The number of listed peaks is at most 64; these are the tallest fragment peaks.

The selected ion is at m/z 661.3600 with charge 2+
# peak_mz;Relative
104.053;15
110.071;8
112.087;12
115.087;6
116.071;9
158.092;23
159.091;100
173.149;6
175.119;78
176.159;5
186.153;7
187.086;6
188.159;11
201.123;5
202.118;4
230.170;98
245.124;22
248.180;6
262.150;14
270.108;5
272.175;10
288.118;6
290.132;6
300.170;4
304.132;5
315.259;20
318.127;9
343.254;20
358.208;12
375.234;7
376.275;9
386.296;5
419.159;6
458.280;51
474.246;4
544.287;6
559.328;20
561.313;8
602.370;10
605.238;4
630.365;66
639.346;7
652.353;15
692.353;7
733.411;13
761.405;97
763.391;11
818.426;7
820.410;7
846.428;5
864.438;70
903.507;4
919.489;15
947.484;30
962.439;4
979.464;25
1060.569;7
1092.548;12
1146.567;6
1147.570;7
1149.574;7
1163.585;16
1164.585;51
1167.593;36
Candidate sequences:
1) [TMT6plex]-LDTAMWLSR, probability 99%
Modified residues: a TMT 6/10/11-plex tag on the N-terminus; Molecular formula: C56[13C]4H97N14[15N]O16S; Error: -0.6 ppm; Share of listed intensity explained: 79%; Backbone bonds with an ion: 8 of 8; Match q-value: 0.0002; Protein: Transmembrane protein 33 (Tmem33, Q9CR67); Neutral mass: 1320.705 Da; Residues whose order the peaks leave open: none
Fragment annotation: 175.119 -> y1 +R, 262.150 -> y2 +S, 375.234 -> y3 +L, 561.313 -> y4 +W, 692.353 -> y5 +M, 763.391 -> y6 +A, 864.438 -> y7 +T, 979.464 -> y8 +D, 343.254 -> b1 +[TMT6plex]-L, 458.280 -> b2 +D, 559.328 -> b3 +T, 630.365 -> b4 +A, 761.405 -> b5 +M, 947.484 -> b6 +W, 1060.569 -> b7 +L, 158.092 -> y1-NH3, 245.124 -> y2-NH3, 358.208 -> y3-NH3, 544.287 -> y4-NH3, 846.428 -> y7-H2O, 962.439 -> y8-NH3, 315.259 -> a1, 602.370 -> a4, 733.411 -> a5, 919.489 -> a6, 652.353 -> parent-H2O^2, 201.123 -> internal LS, 270.108 -> internal DTA-H2O, 272.175 -> internal WL-CO, 288.118 -> internal DTA, 290.132 -> internal MW-CO, 300.170 -> internal WL, 304.132 -> internal TAM, 318.127 -> internal MW, 419.159 -> internal DTAM, 104.053 -> M immonium, 112.087 -> R-NH3 immonium, 159.091 -> W immonium, 230.170 -> whole tag

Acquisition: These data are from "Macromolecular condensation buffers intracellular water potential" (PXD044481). The biological source of the sample is Mus musculus. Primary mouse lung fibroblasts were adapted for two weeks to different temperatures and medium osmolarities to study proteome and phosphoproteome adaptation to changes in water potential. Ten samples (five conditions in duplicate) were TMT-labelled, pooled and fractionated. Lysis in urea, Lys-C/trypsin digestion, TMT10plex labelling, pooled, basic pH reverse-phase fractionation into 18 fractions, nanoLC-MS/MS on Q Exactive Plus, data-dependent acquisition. The sample: material: primary lung fibroblasts; tmt channels: control, hypoosmotic, hyperosmotic, low temperature, high temperature (duplicates) mixed in one run. The proteins had been digested by trypsin. Fragmentation | HCD.